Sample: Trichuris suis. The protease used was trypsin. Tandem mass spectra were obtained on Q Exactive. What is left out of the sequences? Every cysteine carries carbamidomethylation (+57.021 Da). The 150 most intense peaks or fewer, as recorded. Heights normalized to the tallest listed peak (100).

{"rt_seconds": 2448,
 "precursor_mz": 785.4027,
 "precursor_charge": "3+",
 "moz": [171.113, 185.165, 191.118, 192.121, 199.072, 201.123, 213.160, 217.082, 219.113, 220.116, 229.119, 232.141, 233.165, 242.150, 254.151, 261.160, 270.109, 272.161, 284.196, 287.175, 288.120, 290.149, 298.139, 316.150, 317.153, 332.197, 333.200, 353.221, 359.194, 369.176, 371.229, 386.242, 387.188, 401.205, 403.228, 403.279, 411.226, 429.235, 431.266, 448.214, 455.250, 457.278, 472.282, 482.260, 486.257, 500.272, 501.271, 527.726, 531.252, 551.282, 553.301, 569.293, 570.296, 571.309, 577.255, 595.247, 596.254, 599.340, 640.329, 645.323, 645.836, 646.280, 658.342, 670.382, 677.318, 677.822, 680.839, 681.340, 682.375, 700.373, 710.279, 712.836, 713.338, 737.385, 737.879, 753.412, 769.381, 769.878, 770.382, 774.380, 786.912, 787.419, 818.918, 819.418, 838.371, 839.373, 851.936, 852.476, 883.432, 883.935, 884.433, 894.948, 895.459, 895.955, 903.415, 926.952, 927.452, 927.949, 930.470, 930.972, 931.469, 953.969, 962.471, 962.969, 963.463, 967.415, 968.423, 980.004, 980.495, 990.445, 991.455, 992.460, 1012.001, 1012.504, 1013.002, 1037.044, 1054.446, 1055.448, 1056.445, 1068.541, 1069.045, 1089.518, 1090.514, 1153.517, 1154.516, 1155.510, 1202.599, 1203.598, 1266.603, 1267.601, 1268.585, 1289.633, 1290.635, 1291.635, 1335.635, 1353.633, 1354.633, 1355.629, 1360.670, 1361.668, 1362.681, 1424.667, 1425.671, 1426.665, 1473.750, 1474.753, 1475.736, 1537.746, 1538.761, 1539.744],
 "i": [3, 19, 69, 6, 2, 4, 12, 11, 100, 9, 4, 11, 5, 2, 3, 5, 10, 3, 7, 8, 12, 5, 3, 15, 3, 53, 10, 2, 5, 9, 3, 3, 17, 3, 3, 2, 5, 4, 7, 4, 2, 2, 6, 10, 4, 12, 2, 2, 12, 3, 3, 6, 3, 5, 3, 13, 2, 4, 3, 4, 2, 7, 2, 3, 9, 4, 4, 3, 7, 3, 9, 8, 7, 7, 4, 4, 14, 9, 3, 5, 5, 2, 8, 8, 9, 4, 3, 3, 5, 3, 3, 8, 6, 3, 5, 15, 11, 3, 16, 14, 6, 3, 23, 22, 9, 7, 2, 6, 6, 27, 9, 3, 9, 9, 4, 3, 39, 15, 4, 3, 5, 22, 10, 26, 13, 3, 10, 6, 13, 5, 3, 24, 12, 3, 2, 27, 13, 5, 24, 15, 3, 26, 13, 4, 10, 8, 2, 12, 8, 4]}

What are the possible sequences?
  AFLVASEVLASLVSEKDM(+15.99)SEGR: firm, 99%

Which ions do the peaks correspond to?
internal VA 171.113, internal LV-CO 185.165, a2+ 191.118, a2+ isotope 192.121, internal SE-H2O 199.072, internal SL 201.123, internal LV 213.160, internal SE 217.082, b2+ 219.113, b2+ isotope 220.116, internal EV 229.119, y2+ 232.141, internal FL-CO 233.165, internal LAS-H2O 254.151, internal FL 261.160, internal ASE-H2O 270.109, internal LAS 272.161, internal LVA 284.196, internal ASE 288.120, internal SEV-H2O 298.139, internal SEV 316.150, internal SEV isotope 317.153, b3+ 332.197, b3+ isotope 333.200, internal LVAS 371.229, internal VASE 387.188, internal SEVL 429.235, b4+ 431.266, y4+ 448.214, y9++ 527.726, y5-CH4SO+ 531.252, y10++ 577.255, y5+ 595.247, y5+ isotope 596.254, y12-CH4SO++ 645.323, y6-CH4SO+ 646.280, y12++ 677.318, y12++ isotope 677.822, y13-CH4SO++ 680.839, y13-CH4SO++ isotope 681.340, b7-H2O+ 700.373, y6+ 710.279, y13++ 712.836, y13++ isotope 713.338, y14-CH4SO++ 737.385, y14++ 769.381, y14++ isotope 769.878, y14++ 2nd isotope 770.382, y15-CH4SO++ 786.912, y15-CH4SO++ isotope 787.419, y15++ 818.918, y15++ isotope 819.418, y7+ 838.371, y7+ isotope 839.373, y16++ 883.432, y16++ isotope 883.935, y16++ 2nd isotope 884.433, y17-CH4SO++ 894.948, y8-CH4SO+ 903.415, y17++ 926.952, y17++ isotope 927.452, y17++ 2nd isotope 927.949, y18-CH4SO++ 930.470, y18-CH4SO++ isotope 930.972, y18-CH4SO++ 2nd isotope 931.469, y18++ 962.471, y18++ isotope 962.969, y18++ 2nd isotope 963.463, y8+ 967.415, y8+ isotope 968.423, y19-CH4SO++ 980.004, y9-CH4SO+ 990.445, y9-CH4SO+ isotope 991.455, y9-CH4SO+ 2nd isotope 992.460, y19++ 1012.001, y19++ isotope 1012.504, y19++ 2nd isotope 1013.002, y9+ 1054.446, y9+ isotope 1055.448, y9+ 2nd isotope 1056.445, y20++ 1068.541, y20++ isotope 1069.045, y10-CH4SO+ 1089.518, y10-CH4SO+ isotope 1090.514, y10+ 1153.517, y10+ isotope 1154.516, y10+ 2nd isotope 1155.510, y11-CH4SO+ 1202.599, y11-CH4SO+ isotope 1203.598, y11+ 1266.603, y11+ isotope 1267.601, y12-CH4SO+ 1289.633, y12-CH4SO+ isotope 1290.635, y12-CH4SO+ 2nd isotope 1291.635, y12-H2O+ 1335.635, y12+ 1353.633, y12+ isotope 1354.633, y12+ 2nd isotope 1355.629, y13-CH4SO+ 1360.670, y13-CH4SO+ isotope 1361.668, y13-CH4SO+ 2nd isotope 1362.681, y13+ 1424.667, y13+ isotope 1425.671, y13+ 2nd isotope 1426.665, y14-CH4SO+ 1473.750, y14-CH4SO+ isotope 1474.753, y14+ 1537.746, y14+ isotope 1538.761

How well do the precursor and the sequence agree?
The calculated value is m/z 785.4018, and the resulting error is +1.2 ppm.

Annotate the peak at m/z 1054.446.
Peak m/z 1054.446 -> y9+: the last 9 residues (SEKDMSEGR), charge 1+.

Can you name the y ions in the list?
y2, y4, y5, y6, y7, y8, y9, y10, y11, y12, y13, y14, y15, y16, y17, y18, y19 and y20.